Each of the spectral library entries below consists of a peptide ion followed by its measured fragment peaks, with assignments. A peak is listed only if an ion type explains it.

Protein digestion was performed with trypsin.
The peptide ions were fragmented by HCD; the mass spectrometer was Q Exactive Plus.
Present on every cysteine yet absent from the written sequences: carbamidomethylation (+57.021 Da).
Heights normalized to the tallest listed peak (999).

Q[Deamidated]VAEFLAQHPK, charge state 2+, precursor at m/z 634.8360
	101.071(130) Q immonium
	102.055(284) a1
	110.071(237) H immonium
	120.080(298) F immonium
	129.101(688) y1-H2O
	130.085(221) y1-NH3
	147.112(366) y1
	173.091(171) internal AE-CO
	201.086(327) internal AE
	201.122(999) a2
	211.106(112) b2-H2O
	229.116(310) b2
	244.164(358) y2
	282.143(159) b3-H2O
	300.154(110) b3
	337.159(106) internal AQH
	348.154(117) internal AEF
	381.221(177) y3
	509.277(101) y4
	580.317(330) y5
	693.399(325) y6
	840.466(306) y7
	969.508(128) y8
	1040.541(300) y9
Certainty: confident, 98%

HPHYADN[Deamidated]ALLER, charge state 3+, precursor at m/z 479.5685
	102.055(154) E immonium
	110.071(730) H immonium
	136.076(999) Y immonium
	175.119(492) y1
	235.119(400) b2
	268.123(170) b4²⁺
	354.166(521) b3-H2O
	372.177(316) b3
	417.245(281) y3
	530.330(333) y4
	601.370(324) y5
	716.396(239) y6
	831.419(185) y7
Certainty: confident, 99%

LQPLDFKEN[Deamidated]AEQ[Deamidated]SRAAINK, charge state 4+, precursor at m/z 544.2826
	225.122(612) b2-NH3
	242.149(803) b2
	261.155(466) y2
	326.169(999) internal PLD
	380.226(254) y7²⁺
	644.990(707) y17³⁺
	645.324(952) y17³⁺+i
	666.817(415) y12²⁺
	730.866(430) y13²⁺
	804.401(402) y14²⁺
	861.915(593) y15²⁺
	918.456(270) y16²⁺
	1203.584(240) y11
	1332.627(241) y12
Certainty: probable, 95%

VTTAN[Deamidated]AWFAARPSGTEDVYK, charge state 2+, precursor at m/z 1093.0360
	201.121(129) b2
	284.159(227) b3-H2O
	288.115(145) internal TAN[Deamidated]
	292.163(137) y2-H2O
	310.174(999) y2
	389.164(112) internal TTAN[Deamidated]
	409.242(346) y3
	470.220(102) b5-H2O
	488.233(128) b5
	524.265(132) y4
	541.262(119) b6-H2O
	559.268(115) b6
	587.226(138) internal PSGTED
	849.412(362) y15²⁺
	992.973(122) y18²⁺
	993.472(178) y18²⁺+i
	995.460(321) y9
	1034.489(106) b10
	1043.493(115) y19²⁺
	1084.022(136) p-H2O²⁺
	1151.560(133) y10
	1190.586(363) b11
	1222.597(259) y11
	1293.635(373) y12
	1440.699(493) y13
	1626.781(299) y14
	1697.828(148) y15
	1776.804(775) b17
	1812.859(118) y16
	1875.859(261) b18
	2038.935(139) b19
Certainty: confident, 99%

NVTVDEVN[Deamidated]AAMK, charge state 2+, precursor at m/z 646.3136
	102.055(106) E immonium
	104.053(92) M immonium
	129.102(401) y1-H2O
	130.086(192) y1-NH3
	147.112(361) y1
	173.128(226) internal VT-CO
	186.123(999) a2
	201.123(145) internal VT
	214.118(382) b2
	297.154(216) b3-H2O
	420.227(141) y4
	535.251(95) y5
	878.387(242) y8
	977.457(141) y9
	1078.505(304) y10
Certainty: confident, 99%